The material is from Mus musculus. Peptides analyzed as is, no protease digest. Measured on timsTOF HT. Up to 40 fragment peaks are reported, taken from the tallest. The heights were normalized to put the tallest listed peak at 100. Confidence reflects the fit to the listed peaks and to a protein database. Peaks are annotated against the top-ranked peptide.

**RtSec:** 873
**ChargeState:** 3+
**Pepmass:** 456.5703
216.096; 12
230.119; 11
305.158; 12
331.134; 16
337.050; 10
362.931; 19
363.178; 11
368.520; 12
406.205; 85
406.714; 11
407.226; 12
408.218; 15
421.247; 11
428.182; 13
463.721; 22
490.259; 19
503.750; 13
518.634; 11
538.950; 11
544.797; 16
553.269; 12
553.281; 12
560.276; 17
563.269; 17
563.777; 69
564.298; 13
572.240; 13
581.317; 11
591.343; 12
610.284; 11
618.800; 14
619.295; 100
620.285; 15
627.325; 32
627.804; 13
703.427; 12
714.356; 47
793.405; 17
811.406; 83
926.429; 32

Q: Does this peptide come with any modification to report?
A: No reportable modification.

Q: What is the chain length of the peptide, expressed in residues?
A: Peptide length = 12 residues.

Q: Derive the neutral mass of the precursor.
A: Mass (neutral) 1366.689 Da, computed as (m/z − 1.00728) × 3.

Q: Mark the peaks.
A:
mz,ion
490.259,y4
627.325,y5
714.356,y6
811.406,y7
406.205,y7(2+)
926.429,y8
463.721,y8(2+)
563.777,y10(2+)
627.804,y11(2+)
610.284,y5-NH3
305.158,y5-H2O(2+)
793.405,y7-H2O
618.800,y11-H2O(2+)
619.295,y11-NH3(2+)
216.096,int. QS

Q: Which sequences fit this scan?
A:
- LQSLDPSHRISD	99%

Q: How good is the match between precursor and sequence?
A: Against the calculated m/z of 456.5686, the error is +3.6 ppm.

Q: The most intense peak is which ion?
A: m/z 619.295 = y11-NH3(2+); the last 11 residues (QSLDPSHRISD), charge 2+ after loss of ammonia.

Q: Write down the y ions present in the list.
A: y4, y5, y6, y7, y8, y10 and y11.